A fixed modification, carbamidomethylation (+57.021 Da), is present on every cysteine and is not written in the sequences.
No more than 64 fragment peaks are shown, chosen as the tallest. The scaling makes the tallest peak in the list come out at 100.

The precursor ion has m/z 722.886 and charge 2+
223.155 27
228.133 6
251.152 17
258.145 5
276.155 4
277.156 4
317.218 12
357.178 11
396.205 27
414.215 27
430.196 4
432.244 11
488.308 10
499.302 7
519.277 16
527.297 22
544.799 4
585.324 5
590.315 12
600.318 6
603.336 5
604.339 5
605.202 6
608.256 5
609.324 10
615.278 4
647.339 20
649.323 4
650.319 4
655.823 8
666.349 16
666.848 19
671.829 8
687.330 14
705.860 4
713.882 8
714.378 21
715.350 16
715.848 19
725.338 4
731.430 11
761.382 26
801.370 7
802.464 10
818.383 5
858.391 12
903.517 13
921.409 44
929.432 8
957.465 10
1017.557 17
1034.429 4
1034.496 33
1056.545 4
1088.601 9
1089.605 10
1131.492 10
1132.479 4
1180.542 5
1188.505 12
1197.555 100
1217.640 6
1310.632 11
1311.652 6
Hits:
1. LNEANTAKDVLEK: 99%
PTMs: none
Monoisotopic mass: 1443.7569 Da
Share of listed intensity explained: 27%
Cleavages seen: 11 of 12
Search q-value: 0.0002
Residues the ladder does not order: E12-K13
Ions assigned: [(276.155, "y2 +EK"), (488.308, "y4 +VL"), (603.336, "y5 +D"), (731.430, "y6 +K"), (802.464, "y7 +A"), (903.517, "y8 +T"), (1017.557, "y9 +N"), (1088.601, "y10 +A"), (544.799, "y10++"), (1217.640, "y11 +E"), (609.324, "y11++"), (666.349, "y12++ +N"), (228.133, "b2 +LN"), (357.178, "b3 +E"), (957.465, "b9"), (1056.545, "b10 +V"), (258.145, "y2-H2O"), (585.324, "y5-H2O"), (600.318, "y11-H2O++"), (713.882, "precursor-H2O++"), (714.378, "precursor-NH3++"), (666.848, "y12++ iso1"), (1089.605, "y10 iso1")]

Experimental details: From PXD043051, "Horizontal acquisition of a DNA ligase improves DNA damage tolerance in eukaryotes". The sample derives from Adineta vaga. Recorded for this sample: material: whole animal soluble protein extract. Enzyme: trypsin. Acquired on timsTOF Pro.